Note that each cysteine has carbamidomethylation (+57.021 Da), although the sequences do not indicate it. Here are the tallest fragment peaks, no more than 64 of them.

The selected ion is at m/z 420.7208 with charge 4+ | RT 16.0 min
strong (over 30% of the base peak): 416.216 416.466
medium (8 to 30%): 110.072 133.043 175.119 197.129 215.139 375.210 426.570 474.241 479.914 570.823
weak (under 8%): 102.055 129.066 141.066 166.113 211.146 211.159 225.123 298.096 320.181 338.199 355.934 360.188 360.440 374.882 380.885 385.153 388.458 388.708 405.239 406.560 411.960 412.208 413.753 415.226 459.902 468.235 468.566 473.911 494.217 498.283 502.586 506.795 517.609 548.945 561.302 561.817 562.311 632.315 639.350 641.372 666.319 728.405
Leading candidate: ELCHQWLRPERR
Assignment confidence: confident, 99%
Theoretical neutral mass: 1678.8474 Da | Intensity explained: 79% | Observed mass: 1678.854 Da | Order taken from the database: L7-E10
Peak labels: 416.216 (precursor-H2O++++), 416.466 (precursor-NH3++++), 426.570 (y9+++), 479.914 (y10+++), 133.043 (imm C(cam)), 110.072 (imm H), 215.139 (a2), 175.119 (y1), 570.823 (y8++), 360.188 (y10++++), 360.440 (y10++++ 13C), 506.795 (y7++), 166.113 (y2++), 562.311 (y8-NH3++), 502.586 (b11+++), 298.096 (int(CH)), 320.181 (y9++++), 225.123 (b2-H2O), 517.609 (y11+++), 388.458 (y11++++), 380.885 (y8+++), 338.199 (y7+++), 639.350 (y9++), 666.319 (b10-H2O++), 498.283 (y7-NH3++), 102.055 (a1), 413.753 (y6++), 405.239 (y6-NH3++), 561.817 (y8-H2O++), 385.153 (b3-H2O), 388.708 (y11++++ 13C)

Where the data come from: The sample material stems from Homo sapiens. Sample conditions: strain: U2OS; material: cells; method: Q Exactive HF; fraction: F6. The protease here was trypsin. How were the ions fragmented? By HCD.